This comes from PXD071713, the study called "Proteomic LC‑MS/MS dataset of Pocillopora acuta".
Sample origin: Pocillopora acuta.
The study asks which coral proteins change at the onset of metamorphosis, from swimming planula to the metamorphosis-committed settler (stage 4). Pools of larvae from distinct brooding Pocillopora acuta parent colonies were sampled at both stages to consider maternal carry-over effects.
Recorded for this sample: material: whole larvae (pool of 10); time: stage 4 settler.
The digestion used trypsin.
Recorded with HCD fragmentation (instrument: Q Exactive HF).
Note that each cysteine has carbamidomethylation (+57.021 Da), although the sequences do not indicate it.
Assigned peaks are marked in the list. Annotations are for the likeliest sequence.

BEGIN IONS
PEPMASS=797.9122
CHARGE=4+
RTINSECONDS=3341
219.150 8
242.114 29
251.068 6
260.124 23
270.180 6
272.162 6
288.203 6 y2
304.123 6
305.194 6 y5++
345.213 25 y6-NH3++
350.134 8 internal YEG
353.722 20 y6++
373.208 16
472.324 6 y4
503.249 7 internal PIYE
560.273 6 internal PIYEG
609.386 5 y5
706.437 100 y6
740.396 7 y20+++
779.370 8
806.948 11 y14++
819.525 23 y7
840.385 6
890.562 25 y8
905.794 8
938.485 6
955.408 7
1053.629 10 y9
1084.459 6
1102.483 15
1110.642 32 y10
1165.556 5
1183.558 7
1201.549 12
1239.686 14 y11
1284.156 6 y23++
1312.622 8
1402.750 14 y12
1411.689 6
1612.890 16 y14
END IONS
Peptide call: IMFETFNSPATHTVPIYEGYALPHAIIR - high
Chemical formula: C149H222N36O40S
Mass error: +1.0 ppm
Explained intensity: 64%
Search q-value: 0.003
Protein: Actin, cytoplasmic (pdam_00018247, A0A3M6UH97)
Observed mass: 3187.620 Da
Peptide ends: one end was not made by the enzyme
Residues the ladder does not order: I1-T5, F6-S8, P9-V14, P15-I16, A25-I26, I27-R28